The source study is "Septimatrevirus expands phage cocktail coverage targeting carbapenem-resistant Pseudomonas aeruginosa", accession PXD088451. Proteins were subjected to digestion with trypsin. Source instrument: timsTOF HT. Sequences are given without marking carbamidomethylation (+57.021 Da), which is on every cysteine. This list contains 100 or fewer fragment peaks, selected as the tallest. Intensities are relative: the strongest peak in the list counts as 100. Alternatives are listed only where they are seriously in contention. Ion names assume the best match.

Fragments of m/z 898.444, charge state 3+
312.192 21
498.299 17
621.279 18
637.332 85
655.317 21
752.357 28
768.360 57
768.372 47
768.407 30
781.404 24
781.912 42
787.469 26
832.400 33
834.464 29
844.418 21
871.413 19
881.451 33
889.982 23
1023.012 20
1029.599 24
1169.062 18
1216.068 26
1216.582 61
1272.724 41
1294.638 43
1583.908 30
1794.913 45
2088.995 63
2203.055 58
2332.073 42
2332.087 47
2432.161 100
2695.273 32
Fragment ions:
y5: 637.332
y6: 768.372
y7: 881.451
y12: 1294.638
y15^2: 781.404
y19: 2088.995
y20: 2203.055
y21: 2332.087
y22^2: 1216.068
b6: 752.357
y15^2+i: 781.912
Call: YVVENFQETPAVGDGLAIMVEAYR and a sodium ion in place of a proton (+21.982 Da), position not fixed by the fragments
Chance of being right: 40%
Competing matches: anything else - 60%
Neutral mass: 2692.310 Da